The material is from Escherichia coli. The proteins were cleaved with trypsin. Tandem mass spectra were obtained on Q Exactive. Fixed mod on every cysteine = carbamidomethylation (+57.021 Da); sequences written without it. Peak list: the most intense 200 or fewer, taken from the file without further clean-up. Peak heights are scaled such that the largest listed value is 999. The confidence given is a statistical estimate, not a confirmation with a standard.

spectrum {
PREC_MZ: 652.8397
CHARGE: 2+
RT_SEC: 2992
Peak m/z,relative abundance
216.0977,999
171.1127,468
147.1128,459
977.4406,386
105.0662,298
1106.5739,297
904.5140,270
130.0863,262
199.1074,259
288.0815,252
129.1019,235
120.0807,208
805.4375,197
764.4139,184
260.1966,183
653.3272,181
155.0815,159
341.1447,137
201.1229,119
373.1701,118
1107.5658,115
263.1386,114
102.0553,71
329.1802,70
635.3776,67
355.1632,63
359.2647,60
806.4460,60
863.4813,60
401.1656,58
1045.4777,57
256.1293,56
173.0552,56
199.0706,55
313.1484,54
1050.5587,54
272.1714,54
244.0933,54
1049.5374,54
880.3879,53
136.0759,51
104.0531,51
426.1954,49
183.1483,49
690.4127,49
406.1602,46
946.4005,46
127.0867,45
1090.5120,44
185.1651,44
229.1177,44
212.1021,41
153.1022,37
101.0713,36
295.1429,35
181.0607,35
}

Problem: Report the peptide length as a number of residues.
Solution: The peptide is 12 residues long.

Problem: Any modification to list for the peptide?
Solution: Modifications to report: none.

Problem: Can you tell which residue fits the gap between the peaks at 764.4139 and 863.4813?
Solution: Difference 99.0674, in line with valine (V) (residue mass 99.0684).

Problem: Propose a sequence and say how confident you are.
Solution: TPGGEVEFEVIK
Confidence: 99%

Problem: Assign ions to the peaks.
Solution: 171.1127 a2; 147.1128 y1; 1106.5739 y10; 130.0863 y1-NH3; 199.1074 b2; 129.1019 y1-H2O; 120.0807 immonium F; 764.4139 y6; 260.1966 y2; 341.1447 internal-PGGE; 102.0553 immonium E; 635.3776 y5; 359.2647 y3; 863.4813 y7; 1045.4777 b10; 256.1293 b3; 313.1484 b4; 244.0933 internal-GGE; 1049.5374 y9; 406.1602 internal-EFE; 946.4005 b9; 212.1021 internal-PGG; 295.1429 b4-H2O

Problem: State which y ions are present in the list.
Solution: y1, y2, y3, y5, y6, y7, y9 and y10.

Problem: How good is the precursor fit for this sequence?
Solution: The calculated m/z is 652.8403, so the error is -0.9 ppm.

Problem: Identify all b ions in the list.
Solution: b2, b3, b4, b9 and b10.